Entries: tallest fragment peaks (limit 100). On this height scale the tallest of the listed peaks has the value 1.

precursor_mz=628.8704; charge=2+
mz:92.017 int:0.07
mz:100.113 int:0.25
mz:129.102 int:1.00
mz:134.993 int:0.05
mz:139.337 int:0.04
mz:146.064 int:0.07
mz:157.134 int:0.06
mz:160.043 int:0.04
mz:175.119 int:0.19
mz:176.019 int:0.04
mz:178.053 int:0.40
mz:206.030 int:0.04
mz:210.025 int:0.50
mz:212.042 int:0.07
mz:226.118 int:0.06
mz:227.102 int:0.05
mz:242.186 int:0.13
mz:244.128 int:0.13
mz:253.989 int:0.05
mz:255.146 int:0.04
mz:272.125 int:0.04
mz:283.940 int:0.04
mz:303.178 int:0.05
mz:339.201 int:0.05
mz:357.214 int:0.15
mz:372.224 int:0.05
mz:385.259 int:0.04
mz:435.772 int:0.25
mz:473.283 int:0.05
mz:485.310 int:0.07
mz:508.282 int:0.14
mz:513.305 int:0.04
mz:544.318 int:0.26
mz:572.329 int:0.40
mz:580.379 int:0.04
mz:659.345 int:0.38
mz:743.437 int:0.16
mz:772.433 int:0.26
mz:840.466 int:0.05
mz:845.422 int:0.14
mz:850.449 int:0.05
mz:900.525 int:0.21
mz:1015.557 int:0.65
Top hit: IKDKIDAGIQR
Conf.: 0.99
Elemental formula: C54H97N17O17 | Mass error: +1.1 ppm | Explained intensity: 47% | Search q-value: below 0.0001 | Protein: UDP-2-acetamido-2-deoxy-3-oxo-D-glucuronate aminotransferase (wbpE, Q9HZ76) | Observed mass: 1255.726 Da | Residues the ladder does not order: G8-I9
Peaks accounted for: 175.119 = y1, 303.178 = y2, 473.283 = y4, 544.318 = y5, 659.345 = y6, 772.433 = y7, 900.525 = y8, 1015.557 = y9, 508.282 = y9 2+, 572.329 = y10 2+, 242.186 = b2, 357.214 = b3, 485.310 = b4, 339.201 = b3-H2O, 580.379 = b5-H2O, 244.128 = internal KD, 372.224 = internal KDK

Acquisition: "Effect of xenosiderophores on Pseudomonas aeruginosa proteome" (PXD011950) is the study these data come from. The biological material was derived from Pseudomonas aeruginosa PAO1. The study asks how Pseudomonas aeruginosa changes its proteome when it senses siderophores made by other microbes (xenosiderophores). PAO1 was grown under iron starvation with or without different xenosiderophores, and cell lysates were analysed by shotgun proteomics in biological triplicates. Recorded for this sample: strain: PAO1; material: cell lysate; medium: iron-starvation medium. Digestion enzyme: trypsin. Instrument of acquisition: Q Exactive.